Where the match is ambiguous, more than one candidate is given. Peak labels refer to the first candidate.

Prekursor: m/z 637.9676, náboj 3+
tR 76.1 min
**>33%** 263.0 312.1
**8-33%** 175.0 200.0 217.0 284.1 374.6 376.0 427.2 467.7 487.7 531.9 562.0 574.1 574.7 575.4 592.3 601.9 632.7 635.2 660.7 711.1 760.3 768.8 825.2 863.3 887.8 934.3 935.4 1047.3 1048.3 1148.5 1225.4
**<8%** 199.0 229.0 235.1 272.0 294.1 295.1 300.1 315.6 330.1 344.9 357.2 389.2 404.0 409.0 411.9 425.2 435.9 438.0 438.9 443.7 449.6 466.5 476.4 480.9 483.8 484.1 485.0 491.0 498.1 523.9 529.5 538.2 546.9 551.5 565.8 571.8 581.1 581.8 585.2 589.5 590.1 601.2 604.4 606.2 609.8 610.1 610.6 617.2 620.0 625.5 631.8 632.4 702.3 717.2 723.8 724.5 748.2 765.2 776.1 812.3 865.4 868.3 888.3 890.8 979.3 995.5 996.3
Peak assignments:
* 175.0 = y1
* 235.1 = a2
* 263.0 = b2
* 294.1 = y2-H2O
* 312.1 = y2
* 374.6 = y6++
* 376.0 = b3
* 427.2 = y3
* 467.7 = y8++
* 491.0 = b4
* 498.1 = y4
* 574.7 = y10++
* 592.3 = b5
* 617.2 = y5-H2O
* 635.2 = y5
* 660.7 = y12++
* 711.1 = y13++
* 768.8 = y14++
* 825.2 = y15++
* 863.3 = y7
* 865.4 = b8
* 934.3 = y8
* 935.4 = y8 isotope
* 1047.3 = y9
* 1148.5 = y10
Candidate sequences: {"M[Oxidation]DLDTTATIADLHADHR": "confident, 99%"}
Modified residues: oxidation on M1 | Precursor mass error: +0.9 ppm | Explained intensity: 47% | Neutral mass: 1910.881 Da

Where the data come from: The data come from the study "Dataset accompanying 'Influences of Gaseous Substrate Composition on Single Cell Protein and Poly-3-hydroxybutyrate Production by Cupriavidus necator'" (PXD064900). Organism(s): Cupriavidus necator H16. Cupriavidus necator was grown in bioreactors on different H2:CO2 gas ratios (1:1, 3:1, 8:1) to study single cell protein and PHB production. Cell pellets were sampled on days 0, 1 and 7 for label-free proteomics to compare protein expression across gas ratios and time. Experimental condition: strain: H16 (ATCC 17699); material: cell pellet; medium: defined minimal medium DSM 55 modified. Protease for the digest: trypsin. Instrument used: Orbitrap Fusion Lumos. Fragment tolerance: 0.5 m/z.